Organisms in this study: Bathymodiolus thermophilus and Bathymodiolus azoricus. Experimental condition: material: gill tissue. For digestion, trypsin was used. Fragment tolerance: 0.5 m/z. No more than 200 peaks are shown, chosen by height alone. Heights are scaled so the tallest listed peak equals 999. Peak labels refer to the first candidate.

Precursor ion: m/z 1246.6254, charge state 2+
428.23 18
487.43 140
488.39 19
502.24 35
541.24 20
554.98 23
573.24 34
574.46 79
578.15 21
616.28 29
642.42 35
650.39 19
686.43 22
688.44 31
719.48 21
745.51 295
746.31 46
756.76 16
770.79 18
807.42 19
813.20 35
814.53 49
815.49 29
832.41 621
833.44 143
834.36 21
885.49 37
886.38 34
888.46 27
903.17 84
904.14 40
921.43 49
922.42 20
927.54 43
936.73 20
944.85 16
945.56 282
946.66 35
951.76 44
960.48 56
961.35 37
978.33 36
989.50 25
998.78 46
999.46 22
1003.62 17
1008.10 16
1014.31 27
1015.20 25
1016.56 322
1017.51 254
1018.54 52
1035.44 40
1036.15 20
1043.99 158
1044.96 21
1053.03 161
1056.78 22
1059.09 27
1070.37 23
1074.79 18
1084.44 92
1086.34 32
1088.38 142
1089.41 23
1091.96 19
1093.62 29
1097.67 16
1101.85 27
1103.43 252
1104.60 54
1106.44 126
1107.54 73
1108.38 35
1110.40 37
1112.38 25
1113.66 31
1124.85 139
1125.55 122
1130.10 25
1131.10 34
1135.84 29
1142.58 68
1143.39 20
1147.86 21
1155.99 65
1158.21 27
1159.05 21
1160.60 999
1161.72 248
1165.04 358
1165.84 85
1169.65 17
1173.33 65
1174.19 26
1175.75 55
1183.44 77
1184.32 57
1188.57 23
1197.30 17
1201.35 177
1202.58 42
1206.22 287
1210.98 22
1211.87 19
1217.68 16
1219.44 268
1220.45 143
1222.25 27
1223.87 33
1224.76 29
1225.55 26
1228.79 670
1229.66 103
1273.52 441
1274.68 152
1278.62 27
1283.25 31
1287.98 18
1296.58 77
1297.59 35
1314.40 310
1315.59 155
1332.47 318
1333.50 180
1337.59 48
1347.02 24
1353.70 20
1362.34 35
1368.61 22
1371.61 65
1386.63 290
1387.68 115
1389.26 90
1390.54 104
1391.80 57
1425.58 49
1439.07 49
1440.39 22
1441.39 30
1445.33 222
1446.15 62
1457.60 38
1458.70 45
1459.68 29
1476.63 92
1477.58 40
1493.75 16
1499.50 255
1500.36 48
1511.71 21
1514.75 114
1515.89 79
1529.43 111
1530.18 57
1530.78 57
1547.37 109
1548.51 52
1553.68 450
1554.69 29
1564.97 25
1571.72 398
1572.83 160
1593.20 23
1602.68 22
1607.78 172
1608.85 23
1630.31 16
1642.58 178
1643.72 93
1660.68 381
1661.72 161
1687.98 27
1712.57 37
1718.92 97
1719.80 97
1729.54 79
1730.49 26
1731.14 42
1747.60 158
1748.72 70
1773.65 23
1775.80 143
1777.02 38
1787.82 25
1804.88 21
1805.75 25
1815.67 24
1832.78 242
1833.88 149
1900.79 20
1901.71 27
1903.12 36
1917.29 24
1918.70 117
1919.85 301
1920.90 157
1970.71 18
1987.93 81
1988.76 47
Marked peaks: 832.41 = y9, 945.56 = y10 +L, 1016.56 = y11 +A, 1103.43 = y12 +S, 1160.60 = y13 +G, 1273.52 = y14 +L, 1386.63 = y15 +L, 1457.60 = y16 +A, 1514.75 = y17 +G, 1571.72 = y18 +G, 1718.92 = y19 +F, 1775.80 = y20 +G, 1832.78 = y21 +G, 1919.85 = y22 +S, 573.24 = b6, 978.33 = b11, 1035.44 = b12 +G, 1106.44 = b13 +A, 1219.44 = b14 +L, 1332.47 = b15 +L, 1476.63 = b17 +GS, 1660.68 = b19 +AL, 1747.60 = b20 +S, 1804.88 = b21 +G, 1918.70 = b22 +N, 1368.61 = y15-H2O, 903.17 = b10-H2O, 1088.38 = b13-H2O, 1201.35 = b14-H2O, 1371.61 = b16-H2O, 1900.79 = b22-H2O, 833.44 = y9+i, 904.14 = b10-H2O+i, 946.66 = y10+i, 1017.51 = y11+i, 1089.41 = b13-H2O+i, 1104.60 = y12+i, 1107.54 = b13+i, 1161.72 = y13+i, 1220.45 = b14+i, 1274.68 = y14+i, 1333.50 = b15+i, 1387.68 = y15+i, 1477.58 = b17+i, 1515.89 = y17+i, 1572.83 = y18+i, 1661.72 = b19+i, 1719.80 = y19+i, 1748.72 = b20+i, 1805.75 = b21+i, 1833.88 = y21+i, 1920.90 = y22+i
Putative IDs:
1) ASDDALSGGFGGALLGSALSGNSPTAAK	0.99
Elemental formula: C105H170N30O40; Calculated monoisotopic mass: 2491.2191 Da; Error: +6.9 ppm; Explained intensity: 50%; Cleavages seen: 17 of 27; Residues whose order the peaks leave open: A1-L6, S23-K28